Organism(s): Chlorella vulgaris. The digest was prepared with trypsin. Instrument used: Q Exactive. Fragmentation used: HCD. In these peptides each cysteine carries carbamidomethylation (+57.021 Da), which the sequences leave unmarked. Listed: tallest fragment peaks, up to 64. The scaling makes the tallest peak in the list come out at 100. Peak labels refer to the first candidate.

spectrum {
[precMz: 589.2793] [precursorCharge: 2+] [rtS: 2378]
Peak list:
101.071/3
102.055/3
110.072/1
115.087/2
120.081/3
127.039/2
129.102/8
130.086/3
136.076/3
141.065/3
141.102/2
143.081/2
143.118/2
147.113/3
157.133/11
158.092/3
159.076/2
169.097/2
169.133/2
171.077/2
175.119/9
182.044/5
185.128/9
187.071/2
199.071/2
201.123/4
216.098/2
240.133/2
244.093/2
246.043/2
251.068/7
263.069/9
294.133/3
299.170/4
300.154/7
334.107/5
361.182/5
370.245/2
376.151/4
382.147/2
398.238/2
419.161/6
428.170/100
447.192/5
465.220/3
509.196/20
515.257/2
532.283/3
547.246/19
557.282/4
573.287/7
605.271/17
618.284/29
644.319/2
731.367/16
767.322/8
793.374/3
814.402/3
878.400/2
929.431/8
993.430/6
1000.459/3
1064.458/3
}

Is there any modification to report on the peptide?
Yes, it has oxidation on M4.

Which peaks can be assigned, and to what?
102.055 is imm(E); 157.133 is a2; 158.092 is y1-NH3; 175.119 is y1; 185.128 is b2; 244.093 is internal GEG; 300.154 is b3; 334.107 is internal ADM[Oxidation]; 361.182 is y3; 376.151 is internal DM[Oxidation]L; 447.192 is b4; 547.246 is y5; 557.282 is precursor-CH4SO²⁺; 618.284 is y6; 731.367 is y7; 814.402 is y8-CH4SO; 878.400 is y8; 929.431 is y9-CH4SO; 993.430 is y9; 1064.458 is y10

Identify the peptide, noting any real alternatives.
LADM[Oxidation]LAGEGER, probability 99%

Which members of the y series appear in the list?
y1, y3, y5, y6, y7, y8, y9 and y10.

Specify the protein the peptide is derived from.
Crossover junction endonuclease MUS81-like HHH domain-containing protein (D9Q98_005442, A0A9D4TM90), residues 323 to 333.